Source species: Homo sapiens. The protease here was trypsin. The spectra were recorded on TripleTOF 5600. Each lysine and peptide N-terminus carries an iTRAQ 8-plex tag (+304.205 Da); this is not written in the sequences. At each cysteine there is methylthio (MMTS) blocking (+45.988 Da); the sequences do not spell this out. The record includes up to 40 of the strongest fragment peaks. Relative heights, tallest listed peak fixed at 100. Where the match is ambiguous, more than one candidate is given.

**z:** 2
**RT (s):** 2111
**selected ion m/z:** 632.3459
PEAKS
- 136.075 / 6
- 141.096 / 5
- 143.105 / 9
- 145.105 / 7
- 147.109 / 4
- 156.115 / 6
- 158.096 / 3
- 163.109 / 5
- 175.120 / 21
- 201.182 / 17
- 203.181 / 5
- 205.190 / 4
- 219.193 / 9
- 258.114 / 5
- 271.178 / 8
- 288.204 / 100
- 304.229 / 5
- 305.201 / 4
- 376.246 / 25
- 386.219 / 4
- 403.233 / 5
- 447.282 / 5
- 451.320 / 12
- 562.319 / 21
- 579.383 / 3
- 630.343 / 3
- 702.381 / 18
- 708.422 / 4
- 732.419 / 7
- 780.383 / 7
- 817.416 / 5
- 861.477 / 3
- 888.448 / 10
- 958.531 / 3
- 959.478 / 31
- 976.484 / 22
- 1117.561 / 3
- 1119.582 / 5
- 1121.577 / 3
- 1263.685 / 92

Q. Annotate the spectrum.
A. 288.204 is y2+, 1263.685 is prec+, 376.246 is b1+, 976.484 is b7+, 562.319 is b3+, 175.120 is y1+, 702.381 is y6+, 888.448 is y8+, 271.178 is y2-NH3+, 732.419 is b5+, 817.416 is y7+, 403.233 is y3+, 447.282 is b2+, 861.477 is b6+

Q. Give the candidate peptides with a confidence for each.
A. AADAVEDLR
ID confidence: 0.99

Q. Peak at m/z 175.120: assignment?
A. The peak at m/z 175.120 is y1+: the last residue (R), charge 1+.

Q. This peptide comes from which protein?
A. Protein kinase C and casein kinase substrate in neurons protein 2 (PACSIN2, Q9UNF0), residues 276 to 284.